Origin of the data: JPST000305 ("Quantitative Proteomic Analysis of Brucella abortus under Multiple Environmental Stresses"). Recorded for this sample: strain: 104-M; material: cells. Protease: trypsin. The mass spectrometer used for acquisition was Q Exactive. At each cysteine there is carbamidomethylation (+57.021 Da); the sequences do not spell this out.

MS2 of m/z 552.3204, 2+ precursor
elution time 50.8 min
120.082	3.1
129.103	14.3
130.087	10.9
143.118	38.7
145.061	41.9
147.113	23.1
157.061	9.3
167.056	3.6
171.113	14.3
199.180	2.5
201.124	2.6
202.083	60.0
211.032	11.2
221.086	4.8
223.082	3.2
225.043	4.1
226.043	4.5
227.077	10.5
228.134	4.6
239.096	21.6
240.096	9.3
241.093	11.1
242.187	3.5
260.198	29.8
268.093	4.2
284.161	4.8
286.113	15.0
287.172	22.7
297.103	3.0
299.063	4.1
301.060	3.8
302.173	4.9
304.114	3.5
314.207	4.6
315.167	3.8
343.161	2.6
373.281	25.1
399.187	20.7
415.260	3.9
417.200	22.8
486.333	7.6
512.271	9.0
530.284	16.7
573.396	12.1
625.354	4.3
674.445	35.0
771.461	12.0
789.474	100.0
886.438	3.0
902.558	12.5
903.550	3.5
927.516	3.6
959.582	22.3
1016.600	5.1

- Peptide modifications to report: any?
  No reportable modification.

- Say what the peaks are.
  147.11: y_1+; 260.20: y_2+; 373.28: y_3+; 573.40: y_5+; 674.45: y_6+; 789.47: y_7+; 902.56: y_8+; 959.58: y_9+; 1016.60: y_10+; 145.06: b_2+; 202.08: b_3+; 315.17: b_4+; 129.10: y_1-H2O+; 130.09: y_1-NH3+; 242.19: y_2-H2O+; 771.46: y_7-H2O+; 287.17: a_4+; 143.12: internal GL-CO; 171.11: internal GL; 201.12: internal SI; 228.13: internal GGL; 284.16: internal TSI-H2O; 302.17: internal TSI; 304.11: internal DTS; 314.21: internal SII; 343.16: internal GGLD; 417.20: internal LDTS

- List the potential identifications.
  SGGLDTSIILK - 99%

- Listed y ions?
  y1, y2, y3, y5, y6, y7, y8, y9 and y10.